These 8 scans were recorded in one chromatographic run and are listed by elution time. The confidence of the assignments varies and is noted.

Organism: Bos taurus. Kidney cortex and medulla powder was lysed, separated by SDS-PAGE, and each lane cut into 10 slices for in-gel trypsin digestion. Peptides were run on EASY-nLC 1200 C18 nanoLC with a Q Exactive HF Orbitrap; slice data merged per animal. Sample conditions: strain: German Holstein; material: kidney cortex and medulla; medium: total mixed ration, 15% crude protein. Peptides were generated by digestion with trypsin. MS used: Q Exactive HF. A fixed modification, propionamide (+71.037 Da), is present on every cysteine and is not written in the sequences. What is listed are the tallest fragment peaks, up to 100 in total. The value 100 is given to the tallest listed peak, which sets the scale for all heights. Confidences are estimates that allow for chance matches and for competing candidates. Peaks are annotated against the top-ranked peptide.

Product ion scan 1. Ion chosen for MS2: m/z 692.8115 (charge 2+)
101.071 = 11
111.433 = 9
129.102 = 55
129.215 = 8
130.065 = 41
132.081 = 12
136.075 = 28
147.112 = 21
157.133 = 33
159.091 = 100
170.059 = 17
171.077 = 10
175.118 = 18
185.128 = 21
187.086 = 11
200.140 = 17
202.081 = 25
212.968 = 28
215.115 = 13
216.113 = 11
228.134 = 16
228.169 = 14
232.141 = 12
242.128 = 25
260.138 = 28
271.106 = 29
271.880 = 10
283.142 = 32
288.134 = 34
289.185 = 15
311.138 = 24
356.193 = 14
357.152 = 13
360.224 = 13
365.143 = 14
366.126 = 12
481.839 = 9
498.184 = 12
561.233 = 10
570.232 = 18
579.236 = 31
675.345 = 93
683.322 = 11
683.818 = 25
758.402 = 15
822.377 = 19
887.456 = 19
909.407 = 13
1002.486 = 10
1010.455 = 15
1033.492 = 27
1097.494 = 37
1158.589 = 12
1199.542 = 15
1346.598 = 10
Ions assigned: y1 +K 147.112, y3 +AA 289.185, y4 +A 360.224, y6 +PW(diox) 675.345, y7 +M(ox) 822.377, y8 +S 909.407, y9 +T 1010.455, y10 +S 1097.494, b2 +WT 288.134, y1-H2O 129.102, y2-H2O 200.140, y10-CH4SO 1033.492, b3-H2O 357.152, a2 260.138, W immonium 159.091
Assignment: WTSTSM(ox)PW(diox)AAAK, highly likely, 90%
Mods: oxidation on M6 and dioxidation on W8; Calculated mass: 1383.6129 Da; Explained intensity: 42%; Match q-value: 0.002; Observed mass: 1383.608 Da

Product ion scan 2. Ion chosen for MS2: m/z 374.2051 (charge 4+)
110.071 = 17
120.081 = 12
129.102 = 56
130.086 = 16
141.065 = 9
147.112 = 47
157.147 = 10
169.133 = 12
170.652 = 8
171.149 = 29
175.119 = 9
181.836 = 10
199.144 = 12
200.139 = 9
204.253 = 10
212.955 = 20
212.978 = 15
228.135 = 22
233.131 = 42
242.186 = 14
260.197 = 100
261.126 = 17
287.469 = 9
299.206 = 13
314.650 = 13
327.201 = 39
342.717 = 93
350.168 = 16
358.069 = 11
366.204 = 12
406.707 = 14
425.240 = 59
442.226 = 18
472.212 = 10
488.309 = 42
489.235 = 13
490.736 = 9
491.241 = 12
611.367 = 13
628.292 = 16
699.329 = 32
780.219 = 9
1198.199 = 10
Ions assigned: y4 628.292, y4²⁺ 314.650, y5 +A 699.329, y5²⁺ 350.168, y6²⁺ +L 406.707, y7²⁺ +A 442.226, b2 +VV 199.144, b4 +AG 327.201, y8-NH3²⁺ 490.736, a2 171.149, a3 242.186, a4 299.206, int(VAG) 228.135, H immonium 110.071
Assignment: VVAGVANALAHRYH(ox), about even, 55%; alternatively VVAGVANALAH(ox)RYH, less likely, 15%
Observed mass: 1492.791 Da

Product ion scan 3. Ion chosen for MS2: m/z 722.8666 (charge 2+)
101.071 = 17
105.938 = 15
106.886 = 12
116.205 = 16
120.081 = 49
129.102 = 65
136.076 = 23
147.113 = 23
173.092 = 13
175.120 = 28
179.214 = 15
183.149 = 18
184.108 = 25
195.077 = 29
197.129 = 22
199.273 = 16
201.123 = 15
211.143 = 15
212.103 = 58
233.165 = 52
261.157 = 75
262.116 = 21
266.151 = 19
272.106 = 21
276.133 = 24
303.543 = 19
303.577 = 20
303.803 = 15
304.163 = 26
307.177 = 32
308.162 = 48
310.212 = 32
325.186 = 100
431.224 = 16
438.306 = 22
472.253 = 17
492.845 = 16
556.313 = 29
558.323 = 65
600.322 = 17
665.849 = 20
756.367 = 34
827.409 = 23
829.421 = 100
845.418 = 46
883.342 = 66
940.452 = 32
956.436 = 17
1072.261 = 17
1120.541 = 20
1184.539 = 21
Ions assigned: y1 +K 147.113, y2 +N 261.157, y5 +PSL 558.323, y7 +P(ox)C 845.418, y9 +FQ 1120.541, y11²⁺ +PL 665.849, b2 +NP 212.103, b3 +L 325.186, b4 +F 472.253, b5 +Q 600.322, y1-H2O 129.102, y7-H2O 827.409, y8-NH3 956.436, b2-NH3 195.077, b3-H2O 307.177, b3-NH3 308.162, a2 184.108, int(PL-CO) 183.149, int(SL) 201.123, int(PL) 211.143, int(CP) 272.106, int(FQ) 276.133, Q immonium 101.071, F immonium 120.081
Assignment: NPLFQP(ox)CPSLNK, more likely than not, 75%
Observed mass: 1443.719 Da

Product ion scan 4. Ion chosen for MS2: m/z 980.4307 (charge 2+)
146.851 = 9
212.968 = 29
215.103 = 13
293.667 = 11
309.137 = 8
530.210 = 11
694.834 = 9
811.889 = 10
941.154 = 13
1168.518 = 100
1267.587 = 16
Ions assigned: y10 1168.518, y11 +V 1267.587, b2 +DV 215.103, b5 +EGE 530.210
Assignment: DVEGEYVPMEGDEVTYK, highly likely, 90%
Mods: none; Calculated mass: 1958.8455 Da; Explained intensity: 61%; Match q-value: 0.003; Observed mass: 1958.847 Da

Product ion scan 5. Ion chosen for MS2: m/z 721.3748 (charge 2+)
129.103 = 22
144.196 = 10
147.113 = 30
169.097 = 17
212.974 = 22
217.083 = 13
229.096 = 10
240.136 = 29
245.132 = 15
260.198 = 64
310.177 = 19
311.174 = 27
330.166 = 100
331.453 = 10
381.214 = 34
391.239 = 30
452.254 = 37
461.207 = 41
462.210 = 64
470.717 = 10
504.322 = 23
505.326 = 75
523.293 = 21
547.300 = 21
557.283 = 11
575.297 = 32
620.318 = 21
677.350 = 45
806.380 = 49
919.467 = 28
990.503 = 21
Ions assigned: y5 620.318, y7 +EG 806.380, y8 +I 919.467, y9 +A 990.503, b3 +(fo)-ALP 310.177, b4 +A 381.214, b5 +A 452.254, b6 +A 523.293, int(PAA) 240.136, int(PAAA) 311.174
Assignment: (fo)-ALPAAAIEGPAYNR, highly likely, 90%
Mods: formylation on the N-terminus; Calculated mass: 1440.7361 Da; Explained intensity: 30%; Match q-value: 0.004; Observed mass: 1440.735 Da

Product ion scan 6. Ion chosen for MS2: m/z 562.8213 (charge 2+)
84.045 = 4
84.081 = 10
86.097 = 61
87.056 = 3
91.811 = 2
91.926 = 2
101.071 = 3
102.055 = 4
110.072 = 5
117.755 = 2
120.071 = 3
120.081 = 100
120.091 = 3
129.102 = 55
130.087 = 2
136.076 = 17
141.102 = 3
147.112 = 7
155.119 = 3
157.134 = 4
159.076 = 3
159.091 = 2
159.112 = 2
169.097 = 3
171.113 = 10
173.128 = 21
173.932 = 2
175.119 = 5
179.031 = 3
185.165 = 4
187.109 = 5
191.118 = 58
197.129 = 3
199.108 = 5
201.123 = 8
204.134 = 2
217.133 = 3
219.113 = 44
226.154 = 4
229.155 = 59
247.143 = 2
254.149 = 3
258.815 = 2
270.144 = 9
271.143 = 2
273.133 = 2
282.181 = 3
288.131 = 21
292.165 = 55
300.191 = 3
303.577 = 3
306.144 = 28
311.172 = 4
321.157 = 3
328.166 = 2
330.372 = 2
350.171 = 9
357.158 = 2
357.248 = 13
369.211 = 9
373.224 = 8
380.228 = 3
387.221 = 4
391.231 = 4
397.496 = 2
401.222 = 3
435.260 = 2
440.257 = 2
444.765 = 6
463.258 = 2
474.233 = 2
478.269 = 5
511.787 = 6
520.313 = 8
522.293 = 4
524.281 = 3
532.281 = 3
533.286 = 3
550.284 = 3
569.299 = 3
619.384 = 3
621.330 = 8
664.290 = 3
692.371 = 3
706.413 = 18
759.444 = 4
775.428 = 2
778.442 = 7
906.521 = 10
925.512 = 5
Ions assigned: y2 +PL 229.155, y3 +K 357.248, y4 +Y 520.313, y5 +V 619.384, y6 +S 706.413, y8 +SL 906.521, b2 +FA 219.113, b3 +S 306.144, y8-H2O²⁺ 444.765, b3-H2O 288.131, b4-H2O 401.222, a2 191.118, int(AS) 159.076, int(SV-CO) 159.112, int(SV-H2O) 169.097, int(SL-CO) 173.128, int(SV) 187.109, int(SL) 201.123, int(KP) 226.154, int(LSV-H2O) 282.181, int(YK) 292.165, int(LSV) 300.191, int(SVY) 350.171, int(SLSV) 387.221, int(VYK) 391.231, int(LSVY) 463.258, int(SVYK) 478.269, K-NH3 immonium 84.081, L/I immonium 86.097, F immonium 120.081, Y immonium 136.076
Assignment: FASLSVYKPL, almost certain, 99%
Mods: none; Calculated mass: 1123.6277 Da; Explained intensity: 69%; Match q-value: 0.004; Observed mass: 1123.628 Da

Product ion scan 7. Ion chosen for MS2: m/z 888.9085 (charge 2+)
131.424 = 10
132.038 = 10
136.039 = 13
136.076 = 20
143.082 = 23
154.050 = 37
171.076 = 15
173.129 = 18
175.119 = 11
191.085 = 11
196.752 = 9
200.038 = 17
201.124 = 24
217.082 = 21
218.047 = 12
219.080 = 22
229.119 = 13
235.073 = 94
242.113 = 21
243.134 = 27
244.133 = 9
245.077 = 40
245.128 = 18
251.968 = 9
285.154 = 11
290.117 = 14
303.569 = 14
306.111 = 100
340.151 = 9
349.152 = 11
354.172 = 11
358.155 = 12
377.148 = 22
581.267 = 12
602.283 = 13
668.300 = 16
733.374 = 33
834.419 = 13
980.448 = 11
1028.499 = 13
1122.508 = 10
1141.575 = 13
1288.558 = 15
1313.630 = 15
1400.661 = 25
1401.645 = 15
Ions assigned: y6 733.374, y7 +T 834.419, y9 +GH 1028.499, y10 +L 1141.575, y12 +GN(deam) 1313.630, y13 +S 1400.661, b2 +SM(ox) 235.073, b3 +A 306.111, b4 +A 377.148, b13 1288.558, b14 +I 1401.645, y2-H2O 243.134, y3-H2O 358.155, b2-CH4SO 171.076, b3-CH4SO 242.113, a4 349.152, int(AA) 143.082, int(M(ox)A-CO) 191.085, int(N(deam)L-CO) 201.124, int(DE-CO) 217.082, int(M(ox)A) 219.080, int(N(deam)L) 229.119, int(DE) 245.077, int(PF) 245.128, int(M(ox)AA) 290.117, int(PFIDE) 602.283
Assignment: SM(ox)AASGN(deam)LGHTPFIDEL, highly likely, 95%
Mods: oxidation on M2 and deamidation on N7; Calculated mass: 1775.8036 Da; Explained intensity: 70%; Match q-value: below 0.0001; Observed mass: 1775.802 Da

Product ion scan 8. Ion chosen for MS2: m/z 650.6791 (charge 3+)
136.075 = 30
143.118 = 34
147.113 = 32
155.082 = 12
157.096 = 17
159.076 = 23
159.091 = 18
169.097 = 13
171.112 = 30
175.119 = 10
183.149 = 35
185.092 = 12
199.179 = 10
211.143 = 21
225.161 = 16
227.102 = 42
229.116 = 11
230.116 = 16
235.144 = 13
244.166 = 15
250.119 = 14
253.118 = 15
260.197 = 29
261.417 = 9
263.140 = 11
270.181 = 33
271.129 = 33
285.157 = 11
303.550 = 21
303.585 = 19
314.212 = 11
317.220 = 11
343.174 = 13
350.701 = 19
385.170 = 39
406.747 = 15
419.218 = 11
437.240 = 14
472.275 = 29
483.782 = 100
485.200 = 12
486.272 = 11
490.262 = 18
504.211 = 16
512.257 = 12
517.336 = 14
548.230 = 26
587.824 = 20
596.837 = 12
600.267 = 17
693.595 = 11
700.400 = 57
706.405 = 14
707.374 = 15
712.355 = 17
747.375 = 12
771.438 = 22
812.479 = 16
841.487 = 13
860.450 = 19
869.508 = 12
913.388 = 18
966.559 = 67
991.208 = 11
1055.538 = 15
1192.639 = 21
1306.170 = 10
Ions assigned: y1 +K 147.113, y2 +L 260.197, y7 812.479, y7²⁺ 406.747, y8 +G 869.508, y9 +P 966.559, y9²⁺ 483.782, y11 +PE 1192.639, y11²⁺ 596.837, b2 +(fo)-LE 271.129, b3 +N 385.170, b4 +Y 548.230, y11-H2O²⁺ 587.824, b2-H2O 253.118, int(PIPE) 437.240, int(ENYP) 504.211, Y immonium 136.075
Assignment: (fo)-LENYPIPEPGPNEVLLK, highly likely, 90%
Mods: formylation on the N-terminus; Calculated mass: 1949.0146 Da; Explained intensity: 36%; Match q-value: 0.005; Observed mass: 1949.015 Da